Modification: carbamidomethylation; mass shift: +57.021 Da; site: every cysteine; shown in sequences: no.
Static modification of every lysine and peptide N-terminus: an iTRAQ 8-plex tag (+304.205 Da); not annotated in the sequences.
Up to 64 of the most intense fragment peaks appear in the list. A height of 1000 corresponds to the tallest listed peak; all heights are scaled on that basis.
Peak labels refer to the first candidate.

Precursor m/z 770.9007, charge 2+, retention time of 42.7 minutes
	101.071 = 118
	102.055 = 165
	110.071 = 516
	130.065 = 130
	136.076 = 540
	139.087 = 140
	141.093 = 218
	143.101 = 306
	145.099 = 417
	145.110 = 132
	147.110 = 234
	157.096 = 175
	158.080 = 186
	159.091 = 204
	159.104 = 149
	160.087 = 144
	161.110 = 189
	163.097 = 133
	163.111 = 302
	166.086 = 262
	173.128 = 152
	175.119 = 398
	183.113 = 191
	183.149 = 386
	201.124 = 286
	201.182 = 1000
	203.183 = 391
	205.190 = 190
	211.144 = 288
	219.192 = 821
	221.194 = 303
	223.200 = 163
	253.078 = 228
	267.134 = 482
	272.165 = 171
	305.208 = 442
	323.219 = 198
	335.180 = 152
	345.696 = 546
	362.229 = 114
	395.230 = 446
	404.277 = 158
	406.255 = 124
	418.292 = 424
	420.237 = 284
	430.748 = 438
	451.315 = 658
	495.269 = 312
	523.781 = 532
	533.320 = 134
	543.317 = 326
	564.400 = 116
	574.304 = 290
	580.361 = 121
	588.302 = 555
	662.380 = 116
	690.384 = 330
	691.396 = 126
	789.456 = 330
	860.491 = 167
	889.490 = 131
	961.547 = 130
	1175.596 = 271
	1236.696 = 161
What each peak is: E immonium 102.055, H immonium 110.071, y1 166.086, y2 267.134, b1 406.255, b5++ 430.748, b6++ 495.269, b7++ 523.781, b2 543.317, b8++ 588.302, b3 690.384, b4 789.456, b5 860.491, b8 1175.596
Rank 1: THFVAEGEVTF [near certain, 99%]
Modifications: only the fixed ones
Chemical formula: C64[13C]7H105N16[15N]O21
Share of listed intensity explained: 26%
Backbone bonds with an ion: 10 of 10
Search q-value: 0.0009
Cleavage: one end was not made by the enzyme
Order not fixed by the main ion series: none

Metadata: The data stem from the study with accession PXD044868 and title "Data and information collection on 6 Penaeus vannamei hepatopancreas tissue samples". Source species: Penaeus vannamei. For digestion, trypsin was used. Instrument of acquisition: Q Exactive HF.